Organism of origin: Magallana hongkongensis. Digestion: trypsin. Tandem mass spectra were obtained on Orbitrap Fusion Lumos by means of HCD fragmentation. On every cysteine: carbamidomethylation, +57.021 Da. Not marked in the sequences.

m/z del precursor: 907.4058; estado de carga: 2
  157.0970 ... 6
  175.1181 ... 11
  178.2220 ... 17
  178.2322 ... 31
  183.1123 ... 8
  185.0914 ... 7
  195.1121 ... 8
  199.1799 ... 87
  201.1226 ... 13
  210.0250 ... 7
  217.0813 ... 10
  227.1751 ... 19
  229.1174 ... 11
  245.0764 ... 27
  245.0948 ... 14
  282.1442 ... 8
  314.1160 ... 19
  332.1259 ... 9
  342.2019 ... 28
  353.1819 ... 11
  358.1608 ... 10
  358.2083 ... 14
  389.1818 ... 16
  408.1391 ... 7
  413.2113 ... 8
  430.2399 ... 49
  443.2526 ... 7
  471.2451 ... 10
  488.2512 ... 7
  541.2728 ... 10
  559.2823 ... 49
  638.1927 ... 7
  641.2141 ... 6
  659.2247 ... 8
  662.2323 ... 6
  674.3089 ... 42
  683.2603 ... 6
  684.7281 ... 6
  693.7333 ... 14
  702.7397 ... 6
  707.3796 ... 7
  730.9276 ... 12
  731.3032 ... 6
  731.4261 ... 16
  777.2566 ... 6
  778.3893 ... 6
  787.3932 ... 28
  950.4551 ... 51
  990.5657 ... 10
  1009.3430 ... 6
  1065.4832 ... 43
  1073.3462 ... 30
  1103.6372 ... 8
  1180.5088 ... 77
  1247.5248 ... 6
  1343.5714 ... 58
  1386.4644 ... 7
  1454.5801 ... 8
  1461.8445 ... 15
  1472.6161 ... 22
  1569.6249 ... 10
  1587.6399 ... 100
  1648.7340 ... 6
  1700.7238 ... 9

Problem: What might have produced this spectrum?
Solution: IIDEYN[Deamidated]DYIDEGPTR [firm, 99%]

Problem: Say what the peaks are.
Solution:
- 175.12: y_1
- 199.18: a_2
- 201.12: internal-ID-CO
- 217.08: internal-DE-CO
- 227.18: b_2
- 229.12: internal-ID
- 245.08: internal-DE
- 342.20: b_3
- 358.16: internal-IDE
- 408.14: internal-DEY
- 413.21: y_4-NH3
- 430.24: y_4
- 443.25: a_4
- 471.25: b_4
- 541.27: y_5-H2O
- 559.28: y_5
- 674.31: y_6
- 787.39: y_7
- 950.46: y_8
- 1065.48: y_9
- 1180.51: y_10
- 1343.57: y_11
- 1472.62: y_12
- 1569.62: y_13-H2O
- 1587.64: y_13
- 1700.72: y_14